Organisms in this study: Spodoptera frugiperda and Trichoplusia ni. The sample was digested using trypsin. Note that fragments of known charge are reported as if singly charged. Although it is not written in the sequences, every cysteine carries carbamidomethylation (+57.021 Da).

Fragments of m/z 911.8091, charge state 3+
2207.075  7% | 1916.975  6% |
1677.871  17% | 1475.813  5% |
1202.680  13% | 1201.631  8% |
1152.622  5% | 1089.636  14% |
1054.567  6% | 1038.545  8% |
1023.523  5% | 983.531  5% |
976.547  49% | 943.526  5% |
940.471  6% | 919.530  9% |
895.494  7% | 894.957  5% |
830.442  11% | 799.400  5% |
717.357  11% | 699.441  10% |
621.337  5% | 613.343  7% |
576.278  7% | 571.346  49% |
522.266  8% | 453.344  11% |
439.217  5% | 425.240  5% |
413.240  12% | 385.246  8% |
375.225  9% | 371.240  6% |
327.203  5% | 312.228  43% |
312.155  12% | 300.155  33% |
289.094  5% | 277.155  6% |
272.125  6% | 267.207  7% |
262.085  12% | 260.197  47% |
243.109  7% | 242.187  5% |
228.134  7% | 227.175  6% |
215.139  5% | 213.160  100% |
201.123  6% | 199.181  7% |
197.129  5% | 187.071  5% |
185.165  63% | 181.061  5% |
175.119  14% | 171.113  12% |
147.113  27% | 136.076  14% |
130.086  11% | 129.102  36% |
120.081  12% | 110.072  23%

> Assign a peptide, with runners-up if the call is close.
LVVINM[Oxidation]NQQSDSADLLGGYKPVDLK (confidence 99%)

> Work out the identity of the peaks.
129.102 (y1-H2O), 130.086 (y1-NH3), 136.076 (imm. Y), 147.113 (y1), 171.113 (int. LG), 185.165 (a2), 187.071 (int. AD), 197.129 (int. PV), 199.181 (int. LL-CO), 213.160 (b2), 227.175 (int. LL), 228.134 (int. IN), 242.187 (y2-H2O), 243.109 (int. NQ), 260.197 (y2), 262.085 (int. NM[Oxidation]), 300.155 (int. ADL), 312.155 (int. PVD), 312.228 (b3), 327.203 (int. VIN), 375.225 (y3), 413.240 (int. ADLL), 425.240 (int. PVDL), 571.346 (y5), 699.441 (y6), 830.442 (y16-H2O++), 894.957 (y17-NH3++), 919.530 (y8), 976.547 (y9), 1038.545 (b9-H2O), 1089.636 (y10), 1475.813 (y14), 1677.871 (y16), 1916.975 (y18-NH3)